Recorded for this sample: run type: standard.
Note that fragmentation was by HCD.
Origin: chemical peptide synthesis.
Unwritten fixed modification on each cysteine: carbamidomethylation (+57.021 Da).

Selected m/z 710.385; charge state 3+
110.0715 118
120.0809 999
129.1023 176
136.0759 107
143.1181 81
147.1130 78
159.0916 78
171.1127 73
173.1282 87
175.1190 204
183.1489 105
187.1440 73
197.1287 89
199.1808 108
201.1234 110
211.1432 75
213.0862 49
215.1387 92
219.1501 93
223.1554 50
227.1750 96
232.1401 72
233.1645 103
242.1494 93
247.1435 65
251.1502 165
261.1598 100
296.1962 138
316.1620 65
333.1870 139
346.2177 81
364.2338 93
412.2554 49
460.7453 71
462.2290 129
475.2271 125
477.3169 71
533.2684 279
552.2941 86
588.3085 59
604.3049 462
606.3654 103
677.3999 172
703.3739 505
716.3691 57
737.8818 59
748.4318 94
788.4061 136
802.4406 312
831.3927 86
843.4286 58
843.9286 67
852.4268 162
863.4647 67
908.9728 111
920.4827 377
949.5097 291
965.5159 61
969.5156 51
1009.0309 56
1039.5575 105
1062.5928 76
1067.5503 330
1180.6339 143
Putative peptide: HLILEAADGFLFVVAAETGR
Match confidence: confident
Formula: C98H153N25O28
Monoisotopic mass: 2128.1317 Da
Matched intensity: 71%
Cleavages seen: 18 of 19
Stretches of unproven order: H1-L2
Fragment matches:
110.0715 118 Imm-H
120.0809 999 Imm-F
129.1023 176 unassigned
136.0759 107 unassigned
143.1181 81 int. VA-CO
147.1130 78 unassigned
159.0916 78 unassigned
171.1127 73 int. VA
173.1282 87 unassigned
175.1190 204 y1
183.1489 105 unassigned
187.1440 73 unassigned
197.1287 89 unassigned
199.1808 108 int. LI-CO
201.1234 110 unassigned
211.1432 75 unassigned
213.0862 49 unassigned
215.1387 92 unassigned
219.1501 93 int. FV-CO
223.1554 50 a2
227.1750 96 int. LI
232.1401 72 y2
233.1645 103 int. FL-CO
242.1494 93 int. VAA
247.1435 65 int. FV
251.1502 165 b2
261.1598 100 int. FL
296.1962 138 unassigned
316.1620 65 y3-NH3
333.1870 139 y3
346.2177 81 unassigned
364.2338 93 b3
412.2554 49 unassigned
460.7453 71 b9++
462.2290 129 y4
475.2271 125 unassigned
477.3169 71 b4
533.2684 279 y5
552.2941 86 unassigned
588.3085 59 unassigned
604.3049 462 y6
606.3654 103 b5
677.3999 172 b6
703.3739 505 y7
716.3691 57 unassigned
737.8818 59 unassigned
748.4318 94 b7
788.4061 136 unassigned
802.4406 312 y8
831.3927 86 unassigned
843.4286 58 unassigned
843.9286 67 unassigned
852.4268 162 unassigned
863.4647 67 b8
908.9728 111 unassigned
920.4827 377 b9
949.5097 291 y9
965.5159 61 unassigned
969.5156 51 unassigned
1009.0309 56 unassigned
1039.5575 105 a10
1062.5928 76 y10
1067.5503 330 b10
1180.6339 143 b11